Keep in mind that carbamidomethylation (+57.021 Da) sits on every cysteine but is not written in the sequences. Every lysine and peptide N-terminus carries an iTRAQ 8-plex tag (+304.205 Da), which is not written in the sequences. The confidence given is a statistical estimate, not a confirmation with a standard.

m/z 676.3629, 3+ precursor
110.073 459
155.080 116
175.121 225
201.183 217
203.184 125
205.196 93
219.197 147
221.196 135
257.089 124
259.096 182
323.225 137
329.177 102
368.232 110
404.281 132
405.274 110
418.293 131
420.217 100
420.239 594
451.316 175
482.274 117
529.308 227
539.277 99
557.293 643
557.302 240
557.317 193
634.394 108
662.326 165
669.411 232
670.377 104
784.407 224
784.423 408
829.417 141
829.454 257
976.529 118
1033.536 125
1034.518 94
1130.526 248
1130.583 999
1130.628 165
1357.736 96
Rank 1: DHINLPGFCGLNPLR (99%)
PTMs: only the fixed ones
Elemental formula: C83[13C]7H143N26[15N]O24S
Theoretical neutral mass: 2026.0725 Da
Explained intensity: 59%
Bonds covered: 10 of 14
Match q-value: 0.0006
Source protein: Purine nucleoside phosphorylase (PNP, A0ABI7XWD4)
Protein positions: 148-162
Species: Felis catus
Order not shown by the fragments: G10-L14
Assigned peaks:
110.073 459 imm H
155.080 116 unassigned
175.121 225 y1
201.183 217 unassigned
203.184 125 unassigned
205.196 93 unassigned
219.197 147 unassigned
221.196 135 unassigned
257.089 124 unassigned
259.096 182 unassigned
323.225 137 unassigned
329.177 102 unassigned
368.232 110 y3-NH3
404.281 132 unassigned
405.274 110 unassigned
418.293 131 unassigned
420.217 100 unassigned
420.239 594 b1
451.316 175 unassigned
482.274 117 y4-NH3
529.308 227 a2
539.277 99 unassigned
557.293 643 y10-NH3++
557.302 240 b2
557.317 193 unassigned
634.394 108 unassigned
662.326 165 unassigned
669.411 232 y6
670.377 104 b3
784.407 224 unassigned
784.423 408 b4
829.417 141 unassigned
829.454 257 y7
976.529 118 y8
1033.536 125 y9
1034.518 94 unassigned
1130.526 248 unassigned
1130.583 999 y10
1130.628 165 unassigned
1357.736 96 y12

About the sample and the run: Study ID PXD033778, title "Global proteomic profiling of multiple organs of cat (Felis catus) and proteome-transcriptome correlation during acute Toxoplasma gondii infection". Organism: Felis catus. Conditions of this sample: time: 7 days post-infection. Cleavage enzyme: trypsin. Recorded on TripleTOF 5600.